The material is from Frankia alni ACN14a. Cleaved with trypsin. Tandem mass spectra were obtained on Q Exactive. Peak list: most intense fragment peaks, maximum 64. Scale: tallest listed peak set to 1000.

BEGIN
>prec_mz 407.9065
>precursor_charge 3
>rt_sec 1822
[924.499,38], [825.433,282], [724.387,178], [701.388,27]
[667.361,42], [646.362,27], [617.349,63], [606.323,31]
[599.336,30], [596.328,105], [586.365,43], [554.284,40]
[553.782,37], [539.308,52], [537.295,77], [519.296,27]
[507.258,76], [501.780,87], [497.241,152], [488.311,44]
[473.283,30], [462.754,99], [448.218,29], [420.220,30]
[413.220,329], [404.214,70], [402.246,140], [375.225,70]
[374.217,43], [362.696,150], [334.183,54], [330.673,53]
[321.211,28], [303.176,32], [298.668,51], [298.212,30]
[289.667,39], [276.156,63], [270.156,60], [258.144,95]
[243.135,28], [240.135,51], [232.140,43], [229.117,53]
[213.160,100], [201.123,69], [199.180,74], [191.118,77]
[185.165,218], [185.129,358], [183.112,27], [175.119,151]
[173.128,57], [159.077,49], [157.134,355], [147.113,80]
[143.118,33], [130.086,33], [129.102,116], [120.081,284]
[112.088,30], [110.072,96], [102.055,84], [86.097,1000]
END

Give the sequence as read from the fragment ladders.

Neutral mass 1220.698 Da (precursor m/z 407.9065, 3+).

y ions in order from the C-terminus, measured from water plus a proton (19.018):
y1 175.119: +156.101 = R
y2 232.140: +57.021 = G
y4 402.246: +170.106 = a gap that may be A + V, or G + L/I (this step gives no order)
y5 539.308: +137.062 = H
y6 596.328: +57.020 = G
y7 667.361: +71.033 = A
y8 724.387: +57.026 = G
y9 825.433: +101.046 = T
y10 924.499: +99.066 = V
From the last y ion to the whole peptide (MH+): 297.21 = residues not identified by this step

Beginning at a proton (1.007), read the b ions from the N-terminus:
b2 185.129: +184.122 = a gap that may be A + L/I (this step gives no order)
b3 298.212: +113.083 = L/I

Result: <gap 184.122>LVTGAGH<gap 170.106>GR, incomplete where a mass is shown. Each L may be isoleucine.

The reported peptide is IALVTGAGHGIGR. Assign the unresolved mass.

184.122 = IA (calculated 184.121)
170.106 = GI (calculated 170.106)
The whole peptide comes to 1220.699 Da, against 1220.698 measured.

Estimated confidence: 99%
Assignments: 86.097 [imm L/I]; 110.072 [imm H]; 112.088 [imm R-NH3]; 157.134 [a2]; 159.077 [int(TG)]; 173.128 [int(VT-CO)]; 175.119 [y1]; 183.112 [int(VT-H2O)]; 185.129 [b2]; 185.165 [int(LV-CO)]; 201.123 [int(VT)]; 213.160 [int(LV)]; 232.140 [y2]; 240.135 [int(VTG-H2O)]; 258.144 [int(VTG)]; 270.156 [y5++]; 298.212 [b3]; 298.668 [y6++]; 334.183 [y7++]; 362.696 [y8++]; 402.246 [y4]; 404.214 [y9-H2O++]; 413.220 [y9++]; 462.754 [y10++]; 519.296 [y11++]; 539.308 [y5]; 596.328 [y6]; 667.361 [y7]; 724.387 [y8]; 825.433 [y9]; 924.499 [y10]
Another precursor seems to contribute: SKFSGVELVEK/3 at m/z 408.23, with 147.113 [y1]; 276.156 [y2]; 375.225 [y3]; 488.311 [y4]; 507.258 [b5]; 606.323 [b6]; 617.349 [y5]